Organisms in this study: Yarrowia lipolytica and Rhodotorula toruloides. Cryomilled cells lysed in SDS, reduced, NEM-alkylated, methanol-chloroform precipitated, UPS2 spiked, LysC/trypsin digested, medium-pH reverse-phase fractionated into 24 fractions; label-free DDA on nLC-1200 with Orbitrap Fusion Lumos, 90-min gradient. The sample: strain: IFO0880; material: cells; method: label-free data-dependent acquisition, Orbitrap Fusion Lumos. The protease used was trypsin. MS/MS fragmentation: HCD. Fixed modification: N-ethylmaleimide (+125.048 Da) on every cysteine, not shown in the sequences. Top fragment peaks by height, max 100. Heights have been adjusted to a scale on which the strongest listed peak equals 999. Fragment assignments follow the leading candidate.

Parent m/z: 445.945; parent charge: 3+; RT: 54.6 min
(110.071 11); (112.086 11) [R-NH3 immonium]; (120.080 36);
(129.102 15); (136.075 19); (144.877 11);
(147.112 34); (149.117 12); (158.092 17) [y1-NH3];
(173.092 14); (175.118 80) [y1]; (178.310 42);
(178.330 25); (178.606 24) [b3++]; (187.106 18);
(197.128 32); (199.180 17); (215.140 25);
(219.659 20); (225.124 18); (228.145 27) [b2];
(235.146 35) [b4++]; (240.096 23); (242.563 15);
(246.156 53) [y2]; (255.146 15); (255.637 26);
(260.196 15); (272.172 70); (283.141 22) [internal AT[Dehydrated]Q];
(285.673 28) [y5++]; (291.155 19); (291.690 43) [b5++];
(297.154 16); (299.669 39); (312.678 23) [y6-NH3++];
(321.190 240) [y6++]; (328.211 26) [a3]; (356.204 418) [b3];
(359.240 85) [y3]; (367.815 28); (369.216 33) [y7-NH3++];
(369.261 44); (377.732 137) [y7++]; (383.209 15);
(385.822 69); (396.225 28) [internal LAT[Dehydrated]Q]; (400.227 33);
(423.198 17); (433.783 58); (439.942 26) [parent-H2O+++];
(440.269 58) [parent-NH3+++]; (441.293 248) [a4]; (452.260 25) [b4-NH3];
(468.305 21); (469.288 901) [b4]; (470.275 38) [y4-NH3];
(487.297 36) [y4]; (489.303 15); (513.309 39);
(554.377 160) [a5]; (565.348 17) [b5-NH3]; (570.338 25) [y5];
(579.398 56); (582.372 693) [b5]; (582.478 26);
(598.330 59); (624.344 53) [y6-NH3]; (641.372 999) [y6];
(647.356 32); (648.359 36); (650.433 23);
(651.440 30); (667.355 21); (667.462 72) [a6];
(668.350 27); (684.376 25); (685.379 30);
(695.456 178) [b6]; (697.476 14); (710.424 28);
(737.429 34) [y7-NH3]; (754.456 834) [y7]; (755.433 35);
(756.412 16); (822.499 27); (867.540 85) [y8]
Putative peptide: RAQLLLAT[Dehydrated]QLAR
Assignment confidence: highly likely
Mods: dehydration on T8
Chemical formula: C59H106N20O15
Intensity explained: 81%
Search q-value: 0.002
Taxon: Rhodotorula toruloides
Measured neutral mass: 1334.813 Da
Residues whose order the peaks leave open: R1-A2